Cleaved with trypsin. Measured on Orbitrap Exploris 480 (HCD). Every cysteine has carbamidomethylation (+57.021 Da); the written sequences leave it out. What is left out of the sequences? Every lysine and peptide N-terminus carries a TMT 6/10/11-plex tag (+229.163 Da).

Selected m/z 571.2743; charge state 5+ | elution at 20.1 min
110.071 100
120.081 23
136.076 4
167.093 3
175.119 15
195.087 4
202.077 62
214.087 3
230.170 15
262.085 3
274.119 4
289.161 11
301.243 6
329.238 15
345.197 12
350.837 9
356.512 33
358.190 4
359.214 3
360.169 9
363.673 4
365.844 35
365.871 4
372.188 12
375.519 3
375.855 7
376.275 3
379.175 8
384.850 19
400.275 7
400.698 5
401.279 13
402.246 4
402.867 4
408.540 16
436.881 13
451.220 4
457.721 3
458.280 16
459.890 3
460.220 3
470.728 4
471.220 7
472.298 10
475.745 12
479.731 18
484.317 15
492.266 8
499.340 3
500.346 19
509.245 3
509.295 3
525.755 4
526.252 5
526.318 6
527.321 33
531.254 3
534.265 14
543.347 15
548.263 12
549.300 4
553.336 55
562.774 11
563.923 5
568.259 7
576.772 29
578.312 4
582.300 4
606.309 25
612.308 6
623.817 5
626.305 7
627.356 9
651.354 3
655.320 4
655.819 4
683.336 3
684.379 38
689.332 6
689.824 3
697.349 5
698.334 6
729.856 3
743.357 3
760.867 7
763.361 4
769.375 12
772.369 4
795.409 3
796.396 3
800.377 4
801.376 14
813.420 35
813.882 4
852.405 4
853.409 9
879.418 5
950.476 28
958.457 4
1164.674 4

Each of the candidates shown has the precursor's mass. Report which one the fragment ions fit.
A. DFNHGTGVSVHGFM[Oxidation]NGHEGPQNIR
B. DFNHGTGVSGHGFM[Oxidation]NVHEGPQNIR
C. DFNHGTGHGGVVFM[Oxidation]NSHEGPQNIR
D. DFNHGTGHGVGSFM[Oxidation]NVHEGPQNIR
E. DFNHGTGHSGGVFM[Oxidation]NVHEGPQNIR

D, DFNHGTGHGVGSFM[Oxidation]NVHEGPQNIR. b and y ion matches: 17 for A, 21 for B, 23 for C, 29 for D and 24 for E.

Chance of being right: 0.99
Identified fragments:
175.119 → y1
402.246 → y3
627.356 → y5
684.379 → y6
813.420 → y7
950.476 → y8
475.745 → y8^2
582.300 → y10^2
655.819 → y11^2
801.376 → y14^2
879.418 → y16^2
345.197 → b1
492.266 → b2
606.309 → b3
743.357 → b4
372.188 → b4^2
800.377 → b5
400.698 → b5^2
451.220 → b6^2
958.457 → b7
479.731 → b7^2
548.263 → b8^2
365.844 → b8^3
576.772 → b9^2
384.850 → b9^3
626.305 → b10^2
436.881 → b11^3
698.334 → b12^2
563.923 → b14^3
795.409 → y7-H2O
796.396 → y7-NH3
623.817 → y11-CH4SO^2
769.375 → y14-CH4SO^2
363.673 → b4-NH3^2
470.728 → b7-H2O^2
471.220 → b7-NH3^2
568.259 → b9-NH3^2
689.332 → b12-H2O^2
689.824 → b12-NH3^2
763.361 → b13-NH3^2
578.312 → a3
167.093 → int HG-CO
195.087 → int HG
262.085 → int M[Oxidation]N
110.071 → immonium H
120.081 → immonium F
230.170 → cleaved tag